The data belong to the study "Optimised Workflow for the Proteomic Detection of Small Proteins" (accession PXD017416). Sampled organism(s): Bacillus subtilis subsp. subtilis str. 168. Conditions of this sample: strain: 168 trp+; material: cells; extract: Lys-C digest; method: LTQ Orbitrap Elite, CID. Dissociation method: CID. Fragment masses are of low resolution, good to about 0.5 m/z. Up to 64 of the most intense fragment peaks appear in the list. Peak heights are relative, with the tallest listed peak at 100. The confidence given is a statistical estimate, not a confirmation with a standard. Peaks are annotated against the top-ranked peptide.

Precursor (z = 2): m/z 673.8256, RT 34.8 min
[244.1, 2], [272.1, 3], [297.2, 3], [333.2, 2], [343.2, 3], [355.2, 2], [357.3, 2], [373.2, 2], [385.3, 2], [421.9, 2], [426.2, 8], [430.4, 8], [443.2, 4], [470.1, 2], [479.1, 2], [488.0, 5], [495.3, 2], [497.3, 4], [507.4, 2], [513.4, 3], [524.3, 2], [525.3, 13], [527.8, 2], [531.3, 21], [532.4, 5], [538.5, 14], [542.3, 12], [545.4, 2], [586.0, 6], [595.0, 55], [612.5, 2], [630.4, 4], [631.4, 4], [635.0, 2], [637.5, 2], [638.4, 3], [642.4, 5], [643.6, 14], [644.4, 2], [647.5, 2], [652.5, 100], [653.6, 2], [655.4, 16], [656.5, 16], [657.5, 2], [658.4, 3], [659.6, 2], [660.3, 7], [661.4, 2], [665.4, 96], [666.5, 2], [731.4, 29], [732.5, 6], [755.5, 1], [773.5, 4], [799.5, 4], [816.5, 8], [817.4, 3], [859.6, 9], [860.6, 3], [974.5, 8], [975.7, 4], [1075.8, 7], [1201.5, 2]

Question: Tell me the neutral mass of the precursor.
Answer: A neutral mass of 1345.637 Da follows from (m/z − 1.00728) × 2.

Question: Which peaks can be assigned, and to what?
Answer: y3+ +GEK at 333.2, y5+ +PT at 531.3, y6+ +E at 660.3, y7+ +A at 731.4, y8+ +K at 859.6, y8++ at 430.4, y9+ +D at 974.5, y9++ at 488.0, y10++ +T at 538.5, y11++ +I at 595.0, b2+ +(carb)-DI at 272.1, b7+ at 816.5, y5-H2O+ at 513.4, y6-H2O+ at 642.4, b7-NH3+ at 799.5, a2+ at 244.1, y5+ isotope at 532.4, y6+ isotope at 661.4, y7+ isotope at 732.5, b7+ isotope at 817.4, y8+ isotope at 860.6, y9+ isotope at 975.7

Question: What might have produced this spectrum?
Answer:
* (carb)-DITDKAEPTGEK (85%)

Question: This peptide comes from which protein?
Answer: Iron-uptake system-binding protein (feuA, P40409), residues 92 to 103.

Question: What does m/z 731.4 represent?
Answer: m/z 731.4 is y7+: the last 7 residues (AEPTGEK), charge 1+.